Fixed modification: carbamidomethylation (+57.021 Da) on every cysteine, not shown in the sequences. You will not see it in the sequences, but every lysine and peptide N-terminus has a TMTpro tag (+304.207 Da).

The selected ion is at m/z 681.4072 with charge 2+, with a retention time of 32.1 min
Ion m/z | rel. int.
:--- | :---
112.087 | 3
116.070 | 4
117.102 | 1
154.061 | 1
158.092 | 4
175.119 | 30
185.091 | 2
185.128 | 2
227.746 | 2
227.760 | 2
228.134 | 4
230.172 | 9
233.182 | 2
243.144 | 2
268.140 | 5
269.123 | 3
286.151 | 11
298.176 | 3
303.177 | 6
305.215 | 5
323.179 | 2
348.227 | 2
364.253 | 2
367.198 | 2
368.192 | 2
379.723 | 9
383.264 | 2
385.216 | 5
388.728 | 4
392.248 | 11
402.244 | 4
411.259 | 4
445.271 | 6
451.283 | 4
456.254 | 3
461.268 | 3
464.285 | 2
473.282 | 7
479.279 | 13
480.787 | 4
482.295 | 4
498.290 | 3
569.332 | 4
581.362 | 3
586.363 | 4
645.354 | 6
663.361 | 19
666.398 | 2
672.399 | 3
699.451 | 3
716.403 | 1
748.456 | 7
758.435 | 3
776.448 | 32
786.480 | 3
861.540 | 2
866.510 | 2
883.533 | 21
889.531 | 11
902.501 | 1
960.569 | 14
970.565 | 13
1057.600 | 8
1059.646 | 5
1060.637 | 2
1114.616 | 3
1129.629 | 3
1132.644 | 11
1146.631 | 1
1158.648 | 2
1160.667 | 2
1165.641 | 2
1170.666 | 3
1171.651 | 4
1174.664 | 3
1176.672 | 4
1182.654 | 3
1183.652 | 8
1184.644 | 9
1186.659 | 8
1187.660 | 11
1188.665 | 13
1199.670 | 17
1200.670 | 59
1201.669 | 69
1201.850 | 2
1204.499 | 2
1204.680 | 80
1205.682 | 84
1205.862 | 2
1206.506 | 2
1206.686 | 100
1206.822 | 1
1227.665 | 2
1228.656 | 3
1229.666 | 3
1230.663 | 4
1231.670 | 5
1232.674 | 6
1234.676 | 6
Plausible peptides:
1. SSPSILAVQR (0.99)
Mods: only the fixed ones
Molecular formula: C53[13C]7H105N15[15N]2O18
Calculated mass: 1360.7999 Da
Mass error: -0.0 ppm
Precursor neutral mass: 1360.800 Da
Order not fixed by the main ion series: none
Ions assigned:
mz,ion
776.45,b5
175.12,y1
883.53,y8
663.36,b4
960.57,b7
970.57,y9
479.28,b2
889.53,b6
286.15,y2-NH3
392.25,b1
473.28,y4
748.46,a5
645.35,b4-H2O
303.18,y2
1059.65,b8
305.22,intact tag
385.22,y3-NH3
158.09,y1-NH3
569.33,y5-NH3
482.30,int(PSILA)
586.36,y5
411.26,int(PSIL)
451.28,a2
402.24,y3
672.40,parent-H2O++
112.09,Imm-R-NH3
456.25,y4-NH3
786.48,y7
758.44,b5-H2O
581.36,int(PSILAV)
298.18,int(PSI)
699.45,y6
461.27,b2-H2O
1170.67,b9-NH3
364.25,a1
861.54,a6
866.51,y8-NH3

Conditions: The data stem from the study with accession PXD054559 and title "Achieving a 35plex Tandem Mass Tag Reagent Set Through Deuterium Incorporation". The sample material stems from Homo sapiens. Sample conditions: material: cells. The protein sample was treated with trypsin for digestion. Fragmentation | HCD.